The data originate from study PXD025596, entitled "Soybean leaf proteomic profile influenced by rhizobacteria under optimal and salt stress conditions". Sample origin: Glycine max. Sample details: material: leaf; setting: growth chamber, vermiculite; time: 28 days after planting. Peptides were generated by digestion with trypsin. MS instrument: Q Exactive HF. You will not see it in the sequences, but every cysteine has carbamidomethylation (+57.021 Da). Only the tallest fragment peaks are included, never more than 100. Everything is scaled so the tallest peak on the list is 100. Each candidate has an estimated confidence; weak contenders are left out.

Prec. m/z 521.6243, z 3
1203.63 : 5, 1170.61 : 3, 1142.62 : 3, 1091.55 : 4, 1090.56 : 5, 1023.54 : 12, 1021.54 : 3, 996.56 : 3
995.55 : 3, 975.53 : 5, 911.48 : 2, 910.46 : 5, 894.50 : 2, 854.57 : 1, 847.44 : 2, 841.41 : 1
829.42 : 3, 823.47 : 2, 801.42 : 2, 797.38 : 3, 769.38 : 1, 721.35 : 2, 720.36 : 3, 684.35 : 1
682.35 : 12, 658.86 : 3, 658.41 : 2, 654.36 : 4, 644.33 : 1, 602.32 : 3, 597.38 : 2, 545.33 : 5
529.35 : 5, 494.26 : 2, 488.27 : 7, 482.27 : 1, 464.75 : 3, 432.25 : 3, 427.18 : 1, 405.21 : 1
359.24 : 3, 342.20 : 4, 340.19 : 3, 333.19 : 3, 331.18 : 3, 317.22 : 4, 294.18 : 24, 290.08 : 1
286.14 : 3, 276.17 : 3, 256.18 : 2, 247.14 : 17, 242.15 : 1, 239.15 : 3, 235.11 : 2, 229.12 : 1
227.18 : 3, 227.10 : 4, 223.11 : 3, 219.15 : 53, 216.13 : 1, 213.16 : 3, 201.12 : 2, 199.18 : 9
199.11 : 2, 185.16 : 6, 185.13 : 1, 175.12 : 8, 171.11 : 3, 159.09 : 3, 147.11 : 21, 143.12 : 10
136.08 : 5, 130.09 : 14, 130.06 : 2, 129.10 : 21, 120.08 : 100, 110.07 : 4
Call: FVILDVRPEAEFK
Assignment confidence: tentative
Other candidates: FVLLDVRPEAEFK (tentative)
Leucine and isoleucine cannot be told apart here.
Observed mass: 1561.851 Da
Annotated peaks (best match): 120.08 = imm F, 129.10 = y1-H2O, 130.09 = y1-NH3, 147.11 = y1, 185.16 = VI-CO internal, 199.11 = PE-CO internal, 199.18 = IL-CO internal, 201.12 = LD-CO internal, 213.16 = VI internal, 219.15 = a2, 227.10 = PE internal, 227.18 = IL internal, 229.12 = LD internal, 247.14 = b2, 256.18 = VR internal, 276.17 = y2-H2O, 294.18 = y2, 342.20 = ILD internal, 405.21 = y3-H2O, 427.18 = PEAE internal, 482.27 = VRPE internal, 488.27 = y8++, 494.26 = y4, 602.32 = y10++, 658.86 = y11++, 720.36 = y6, 975.53 = y8, 1090.56 = y9, 1203.63 = y10